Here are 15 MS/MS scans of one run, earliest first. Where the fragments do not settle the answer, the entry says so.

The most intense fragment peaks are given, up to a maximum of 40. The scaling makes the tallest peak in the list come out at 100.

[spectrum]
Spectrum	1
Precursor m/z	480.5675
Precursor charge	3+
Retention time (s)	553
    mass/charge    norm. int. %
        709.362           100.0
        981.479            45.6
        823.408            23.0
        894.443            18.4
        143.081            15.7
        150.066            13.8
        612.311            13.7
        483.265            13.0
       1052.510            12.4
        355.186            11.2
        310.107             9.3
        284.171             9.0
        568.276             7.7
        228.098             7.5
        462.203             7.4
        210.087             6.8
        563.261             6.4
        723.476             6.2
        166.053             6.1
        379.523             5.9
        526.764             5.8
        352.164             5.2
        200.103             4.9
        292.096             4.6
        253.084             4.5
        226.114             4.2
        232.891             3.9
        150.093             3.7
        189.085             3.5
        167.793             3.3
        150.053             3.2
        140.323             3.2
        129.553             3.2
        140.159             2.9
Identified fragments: y2 = 284.171, y4 = 483.265, y5 = 612.311, y6 = 709.362, y6(2+) = 355.186, y7 = 823.408, y8 = 894.443, y9 = 981.479, y10 = 1052.510, y10(2+) = 526.764, b2 = 143.081, b3 = 200.103, y11-H2O(2+) = 568.276, int ST = 189.085, int PEAQH = 563.261
Sequence: AAGSTASANPEAQHK (prob. 99%)

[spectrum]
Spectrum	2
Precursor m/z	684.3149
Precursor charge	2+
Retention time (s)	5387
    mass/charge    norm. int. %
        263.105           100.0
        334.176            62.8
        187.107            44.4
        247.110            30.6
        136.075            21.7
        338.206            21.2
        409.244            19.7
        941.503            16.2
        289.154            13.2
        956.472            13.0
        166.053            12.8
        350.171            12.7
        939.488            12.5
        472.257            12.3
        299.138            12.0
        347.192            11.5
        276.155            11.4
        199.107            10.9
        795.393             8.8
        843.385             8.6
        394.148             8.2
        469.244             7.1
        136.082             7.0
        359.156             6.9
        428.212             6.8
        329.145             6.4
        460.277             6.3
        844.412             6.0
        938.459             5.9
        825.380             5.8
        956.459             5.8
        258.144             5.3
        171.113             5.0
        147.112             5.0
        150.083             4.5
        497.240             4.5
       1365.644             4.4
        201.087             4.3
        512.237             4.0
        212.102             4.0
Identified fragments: y1 = 166.053, y2 = 263.105, y3 = 394.148, y2-CH4SO = 199.107, b4-H2O = 329.145, b5-H2O = 428.212, b9-H2O = 843.385, b10-H2O = 956.472
Sequence: SGTTVQEGTLMPM(ox) (prob. 80%)

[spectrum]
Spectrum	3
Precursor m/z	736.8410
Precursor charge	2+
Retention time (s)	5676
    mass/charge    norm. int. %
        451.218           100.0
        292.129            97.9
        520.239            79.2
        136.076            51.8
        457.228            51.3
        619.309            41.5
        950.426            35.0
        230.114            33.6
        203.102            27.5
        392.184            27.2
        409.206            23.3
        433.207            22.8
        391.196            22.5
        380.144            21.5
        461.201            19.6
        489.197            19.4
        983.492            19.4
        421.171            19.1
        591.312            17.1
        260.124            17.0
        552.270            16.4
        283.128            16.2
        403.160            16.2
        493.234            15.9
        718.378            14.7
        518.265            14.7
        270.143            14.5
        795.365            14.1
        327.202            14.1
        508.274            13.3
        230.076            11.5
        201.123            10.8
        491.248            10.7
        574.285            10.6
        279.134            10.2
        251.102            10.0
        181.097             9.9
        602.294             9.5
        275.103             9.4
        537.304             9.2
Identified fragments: y2 = 203.102, y3 = 260.124
Sequence: ELNEEAEGIEVGPS (prob. 40%)

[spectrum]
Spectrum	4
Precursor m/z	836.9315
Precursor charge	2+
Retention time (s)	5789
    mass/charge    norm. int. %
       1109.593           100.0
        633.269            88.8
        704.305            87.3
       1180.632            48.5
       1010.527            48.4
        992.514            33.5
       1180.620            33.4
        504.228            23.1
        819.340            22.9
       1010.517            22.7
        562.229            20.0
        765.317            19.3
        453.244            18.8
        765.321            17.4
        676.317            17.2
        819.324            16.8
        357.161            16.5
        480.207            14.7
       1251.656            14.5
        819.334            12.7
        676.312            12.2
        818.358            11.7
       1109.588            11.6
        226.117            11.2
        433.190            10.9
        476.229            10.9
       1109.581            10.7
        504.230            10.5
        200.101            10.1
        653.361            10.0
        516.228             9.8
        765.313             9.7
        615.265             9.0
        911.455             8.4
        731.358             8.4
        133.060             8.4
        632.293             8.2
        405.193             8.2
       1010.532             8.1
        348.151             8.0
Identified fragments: b3 = 226.117, b6 = 453.244, b8 = 653.361, b11 = 911.455, b12 = 1010.527, b13 = 1109.593, b14 = 1180.632, b15 = 1251.656, b12-H2O = 992.514, int AGA = 200.101
Sequence: GPAGAVTVGNSVVAAGSTAS (prob. 90%)

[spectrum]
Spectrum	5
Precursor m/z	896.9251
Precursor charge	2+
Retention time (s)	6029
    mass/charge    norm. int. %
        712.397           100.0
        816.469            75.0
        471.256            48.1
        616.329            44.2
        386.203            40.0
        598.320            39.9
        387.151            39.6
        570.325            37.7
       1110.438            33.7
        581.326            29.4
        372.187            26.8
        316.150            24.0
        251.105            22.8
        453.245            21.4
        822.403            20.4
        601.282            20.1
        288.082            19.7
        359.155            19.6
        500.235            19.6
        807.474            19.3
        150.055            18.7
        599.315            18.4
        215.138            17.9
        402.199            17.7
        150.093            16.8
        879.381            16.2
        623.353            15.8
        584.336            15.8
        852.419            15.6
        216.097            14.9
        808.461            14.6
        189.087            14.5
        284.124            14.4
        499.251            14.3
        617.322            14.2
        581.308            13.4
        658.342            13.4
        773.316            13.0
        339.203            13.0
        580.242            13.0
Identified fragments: y2 = 251.105, y7 = 580.242, y13 = 1110.438, b4 = 372.187, b5 = 471.256, b6 = 570.325, b5-H2O = 453.245, int GAS = 216.097, int GSDV = 359.155
Sequence: VSQGVVIGDGSDVGGGASTM (prob. 90%)
Organism: Schaalia odontolytica

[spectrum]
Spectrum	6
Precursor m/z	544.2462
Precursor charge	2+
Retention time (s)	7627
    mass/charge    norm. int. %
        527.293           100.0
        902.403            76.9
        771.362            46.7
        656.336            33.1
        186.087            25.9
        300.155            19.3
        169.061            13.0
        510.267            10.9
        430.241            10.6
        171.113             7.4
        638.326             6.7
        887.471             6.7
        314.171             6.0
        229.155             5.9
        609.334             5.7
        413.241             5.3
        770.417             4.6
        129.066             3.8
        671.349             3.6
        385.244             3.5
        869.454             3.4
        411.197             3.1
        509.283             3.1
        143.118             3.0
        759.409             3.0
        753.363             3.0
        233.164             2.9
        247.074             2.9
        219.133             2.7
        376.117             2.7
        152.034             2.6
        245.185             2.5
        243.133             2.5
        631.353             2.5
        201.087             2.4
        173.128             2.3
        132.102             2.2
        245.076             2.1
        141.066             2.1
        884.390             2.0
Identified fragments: y4 = 430.241, y5 = 527.293, y6 = 656.336, y7 = 771.362, y8 = 902.403, b2 = 186.087, y5-H2O = 509.283, y5-NH3 = 510.267, y6-H2O = 638.326, y8-H2O = 884.390, b2-NH3 = 169.061, int DE = 245.076, int MD = 247.074, int MDE = 376.117
Sequence: GQMDEPPGTR (prob. 99%)
Organism: Schaalia odontolytica

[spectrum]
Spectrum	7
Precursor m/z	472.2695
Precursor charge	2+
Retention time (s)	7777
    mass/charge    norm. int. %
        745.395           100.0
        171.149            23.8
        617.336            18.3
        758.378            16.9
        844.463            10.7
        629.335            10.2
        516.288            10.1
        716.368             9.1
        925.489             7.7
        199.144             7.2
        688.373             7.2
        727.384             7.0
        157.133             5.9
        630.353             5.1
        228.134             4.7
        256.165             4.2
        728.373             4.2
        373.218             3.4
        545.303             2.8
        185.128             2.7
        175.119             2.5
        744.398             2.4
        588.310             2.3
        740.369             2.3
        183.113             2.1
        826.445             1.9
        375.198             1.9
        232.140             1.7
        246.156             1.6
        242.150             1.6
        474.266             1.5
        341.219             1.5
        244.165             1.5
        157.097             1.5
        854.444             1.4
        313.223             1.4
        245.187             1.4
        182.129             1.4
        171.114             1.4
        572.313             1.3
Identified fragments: y1 = 175.119, y2 = 232.140, y5 = 516.288, y6 = 617.336, y7 = 688.373, y8 = 745.395, y9 = 844.463, b2 = 199.144, b3 = 256.165, y8-H2O = 727.384, y8-NH3 = 728.373, y9-H2O = 826.445, a2 = 171.149, int VG = 157.097, int QV = 228.134
Sequence: VVGATGQVGR (prob. 99%)
Organism: Schaalia odontolytica

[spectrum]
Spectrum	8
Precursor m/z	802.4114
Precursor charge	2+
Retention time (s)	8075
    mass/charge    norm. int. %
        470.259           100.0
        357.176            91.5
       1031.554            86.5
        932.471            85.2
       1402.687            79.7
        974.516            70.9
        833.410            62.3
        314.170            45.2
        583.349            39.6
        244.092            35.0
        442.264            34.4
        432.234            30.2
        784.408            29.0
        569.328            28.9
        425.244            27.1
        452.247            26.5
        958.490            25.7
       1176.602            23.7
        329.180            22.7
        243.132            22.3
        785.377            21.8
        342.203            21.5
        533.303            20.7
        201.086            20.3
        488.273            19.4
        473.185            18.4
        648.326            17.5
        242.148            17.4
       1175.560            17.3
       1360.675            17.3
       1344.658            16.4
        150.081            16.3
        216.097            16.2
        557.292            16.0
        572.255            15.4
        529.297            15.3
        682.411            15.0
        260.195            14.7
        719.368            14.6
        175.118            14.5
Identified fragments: y1 = 175.118, y5 = 533.303, y6 = 648.326, y7 = 719.368, y8 = 833.410, y9 = 932.471, y10 = 1031.554, y13 = 1360.675, b2 = 243.132, b4 = 473.185, b5 = 572.255, y11-NH3(2+) = 557.292, int ADG = 244.092, int DVV = 314.170
Sequence: IEDDVVVNADGTVTR with an M+1 precursor (prob. 90%)

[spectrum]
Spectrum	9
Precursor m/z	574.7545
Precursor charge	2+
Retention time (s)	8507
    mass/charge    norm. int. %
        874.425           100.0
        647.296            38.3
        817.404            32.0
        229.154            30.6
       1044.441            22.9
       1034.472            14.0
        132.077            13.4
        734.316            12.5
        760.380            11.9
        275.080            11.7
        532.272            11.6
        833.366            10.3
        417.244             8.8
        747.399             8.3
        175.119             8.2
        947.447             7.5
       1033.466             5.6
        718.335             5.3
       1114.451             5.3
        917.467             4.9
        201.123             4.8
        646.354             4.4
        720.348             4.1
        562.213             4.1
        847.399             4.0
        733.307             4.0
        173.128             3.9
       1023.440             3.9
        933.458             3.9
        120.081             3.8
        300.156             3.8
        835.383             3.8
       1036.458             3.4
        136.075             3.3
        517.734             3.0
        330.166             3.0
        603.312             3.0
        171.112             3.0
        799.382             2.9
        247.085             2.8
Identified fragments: y1 = 175.119, y3 = 417.244, y4 = 532.272, y5 = 647.296, y6 = 760.380, y7 = 817.404, y8 = 874.425, y9(2+) = 517.734, b2 = 275.080, a2 = 247.085, int GI = 171.112
Sequence: NC(cam)GGIDDLER (prob. 99%)
Organism: Schaalia odontolytica

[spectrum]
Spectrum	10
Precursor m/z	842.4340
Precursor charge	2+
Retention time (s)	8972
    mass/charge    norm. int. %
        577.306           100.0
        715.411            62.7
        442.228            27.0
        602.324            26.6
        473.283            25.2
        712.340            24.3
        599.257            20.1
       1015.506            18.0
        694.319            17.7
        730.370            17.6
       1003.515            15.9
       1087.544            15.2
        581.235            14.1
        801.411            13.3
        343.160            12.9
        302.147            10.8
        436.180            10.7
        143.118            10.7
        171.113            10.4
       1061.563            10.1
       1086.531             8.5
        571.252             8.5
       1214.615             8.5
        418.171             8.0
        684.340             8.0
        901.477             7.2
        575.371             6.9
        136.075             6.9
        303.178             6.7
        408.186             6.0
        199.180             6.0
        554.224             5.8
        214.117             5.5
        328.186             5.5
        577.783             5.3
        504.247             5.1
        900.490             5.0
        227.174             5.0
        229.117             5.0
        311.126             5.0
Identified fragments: y6 = 730.370, y7 = 801.411, y8 = 900.490, y9 = 1015.506, y10 = 1086.531, y11 = 1214.615, b2 = 227.174, y8-NH3(2+) = 442.228, a2 = 199.180
Sequence: ILGDAQADVAPDETIR (prob. 90%)

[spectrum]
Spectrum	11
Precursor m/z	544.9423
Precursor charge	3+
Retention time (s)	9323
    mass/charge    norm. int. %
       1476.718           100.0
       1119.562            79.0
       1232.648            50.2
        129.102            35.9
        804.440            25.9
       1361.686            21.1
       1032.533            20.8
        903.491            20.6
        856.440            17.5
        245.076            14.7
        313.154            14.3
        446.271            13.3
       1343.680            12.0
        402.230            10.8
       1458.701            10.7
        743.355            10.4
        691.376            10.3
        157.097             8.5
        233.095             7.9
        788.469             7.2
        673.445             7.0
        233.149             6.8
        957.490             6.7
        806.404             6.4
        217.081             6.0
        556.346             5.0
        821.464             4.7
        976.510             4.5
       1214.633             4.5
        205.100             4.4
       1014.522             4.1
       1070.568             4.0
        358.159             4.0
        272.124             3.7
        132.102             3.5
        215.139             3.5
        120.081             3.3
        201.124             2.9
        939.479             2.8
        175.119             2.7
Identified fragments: y1 = 175.119, y4 = 446.271, y7 = 788.469, y8 = 903.491, y9 = 1032.533, y10 = 1119.562, y11 = 1232.648, y12 = 1361.686, y13 = 1476.718, b2 = 157.097, b3 = 272.124, b14 = 1458.701, y9-H2O = 1014.522, y11-H2O = 1214.633, y12-H2O = 1343.680, a2 = 129.102, int LS = 201.124, int SE = 217.081, int DE = 245.076, int DEL = 358.159
Sequence: GVDELSEDDKVTVAR (prob. 99%)
Organism: Schaalia odontolytica

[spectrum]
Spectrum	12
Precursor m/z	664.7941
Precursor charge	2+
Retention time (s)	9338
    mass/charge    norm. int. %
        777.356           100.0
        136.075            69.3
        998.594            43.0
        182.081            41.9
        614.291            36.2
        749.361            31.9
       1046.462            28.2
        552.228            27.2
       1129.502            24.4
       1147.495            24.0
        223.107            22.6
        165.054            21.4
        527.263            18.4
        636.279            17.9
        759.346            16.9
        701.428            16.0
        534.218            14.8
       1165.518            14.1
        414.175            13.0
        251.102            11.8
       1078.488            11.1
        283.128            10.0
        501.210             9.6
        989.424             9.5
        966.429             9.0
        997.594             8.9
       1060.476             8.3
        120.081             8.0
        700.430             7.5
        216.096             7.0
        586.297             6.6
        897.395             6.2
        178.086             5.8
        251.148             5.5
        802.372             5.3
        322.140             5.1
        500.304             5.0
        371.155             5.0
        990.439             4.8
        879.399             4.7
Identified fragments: y1 = 182.081, y2 = 283.128, y5 = 552.228, y7 = 802.372, y9 = 1078.488, y10 = 1165.518, b2 = 251.102, b6 = 777.356, b8 = 989.424, b9 = 1046.462, b10 = 1147.495, y3-H2O = 322.140, y5-H2O = 534.218, y9-H2O = 1060.476, b6-H2O = 759.346, b10-H2O = 1129.502, a2 = 223.107, a6 = 749.361, int HL = 251.148, int PDGT = 371.155, int FEH = 414.175, int SFEH = 501.210, int FEHL = 527.263, Imm-F = 120.081, Imm-Y = 136.075
Sequence: YSFEHLPDGTY (prob. 99%)

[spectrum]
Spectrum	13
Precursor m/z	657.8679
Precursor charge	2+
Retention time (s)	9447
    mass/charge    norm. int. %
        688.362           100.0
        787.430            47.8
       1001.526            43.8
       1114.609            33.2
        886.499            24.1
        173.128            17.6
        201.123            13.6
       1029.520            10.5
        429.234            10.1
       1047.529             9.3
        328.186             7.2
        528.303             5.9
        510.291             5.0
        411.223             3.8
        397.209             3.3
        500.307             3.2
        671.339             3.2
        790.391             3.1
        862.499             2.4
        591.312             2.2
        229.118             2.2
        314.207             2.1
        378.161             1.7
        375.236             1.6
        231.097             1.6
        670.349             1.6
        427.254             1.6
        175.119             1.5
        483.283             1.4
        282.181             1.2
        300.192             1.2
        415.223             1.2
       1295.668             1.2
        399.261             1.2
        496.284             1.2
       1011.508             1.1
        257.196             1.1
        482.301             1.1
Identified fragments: y1 = 175.119, y3 = 375.236, y5 = 591.312, y6 = 688.362, y7 = 787.430, y8 = 886.499, y9 = 1001.526, y10 = 1114.609, b2 = 201.123, b3 = 314.207, b4 = 429.234, b5 = 528.303, y6-H2O = 670.349, y6-NH3 = 671.339, b4-H2O = 411.223, b5-H2O = 510.291, a2 = 173.128, a5 = 500.307, int LD = 229.118, int ET = 231.097, int LDV = 328.186, int LDVV = 427.254
Sequence: SILDVVPSETVR (prob. 99%)

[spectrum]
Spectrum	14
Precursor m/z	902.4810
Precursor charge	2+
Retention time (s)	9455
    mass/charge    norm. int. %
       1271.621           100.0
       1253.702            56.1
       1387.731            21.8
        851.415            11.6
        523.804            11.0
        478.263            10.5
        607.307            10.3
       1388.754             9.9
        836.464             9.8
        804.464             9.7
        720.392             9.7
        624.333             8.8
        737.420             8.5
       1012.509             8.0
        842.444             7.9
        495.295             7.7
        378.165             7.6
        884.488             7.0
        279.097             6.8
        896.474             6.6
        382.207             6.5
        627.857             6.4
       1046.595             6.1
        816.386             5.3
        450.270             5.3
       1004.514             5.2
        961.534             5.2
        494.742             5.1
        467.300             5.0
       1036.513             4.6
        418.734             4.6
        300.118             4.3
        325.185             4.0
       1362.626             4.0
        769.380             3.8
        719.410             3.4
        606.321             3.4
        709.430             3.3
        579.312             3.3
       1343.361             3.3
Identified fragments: no ion series assigned
Sequence: unassigned

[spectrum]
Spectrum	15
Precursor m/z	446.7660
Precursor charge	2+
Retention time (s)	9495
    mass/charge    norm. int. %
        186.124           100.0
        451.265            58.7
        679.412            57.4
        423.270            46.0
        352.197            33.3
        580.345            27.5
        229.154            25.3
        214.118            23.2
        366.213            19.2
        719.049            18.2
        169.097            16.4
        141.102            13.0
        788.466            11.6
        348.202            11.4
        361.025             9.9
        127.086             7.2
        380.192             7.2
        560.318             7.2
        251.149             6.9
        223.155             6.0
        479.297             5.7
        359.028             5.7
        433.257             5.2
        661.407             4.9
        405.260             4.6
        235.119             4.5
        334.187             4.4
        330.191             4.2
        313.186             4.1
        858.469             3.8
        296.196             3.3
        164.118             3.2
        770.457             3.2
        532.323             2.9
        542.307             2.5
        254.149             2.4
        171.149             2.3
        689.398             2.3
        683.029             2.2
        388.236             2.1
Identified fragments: y2 = 229.154, y3 = 366.213, y4 = 479.297, y5 = 580.345, y6 = 679.412, b2 = 214.118, b3 = 313.186, y3-H2O = 348.202, y6-H2O = 661.407, a2 = 186.124, int LH-CO = 223.155, int HP = 235.119, int LH = 251.149, int TLH-H2O = 334.187, int TLH = 352.197, int VTLH = 451.265
Sequence: NVVTLHPL (prob. 99%)

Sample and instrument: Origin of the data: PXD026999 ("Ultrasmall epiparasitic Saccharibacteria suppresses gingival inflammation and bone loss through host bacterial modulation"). Derived from Schaalia odontolytica. Sample conditions: material: cell wall; medium: brain heart infusion (BHI) broth; time: 24 h growth; extract: mutanolysin-released cell wall proteins. Peptides were generated by digestion with trypsin. Data acquired on Orbitrap Fusion.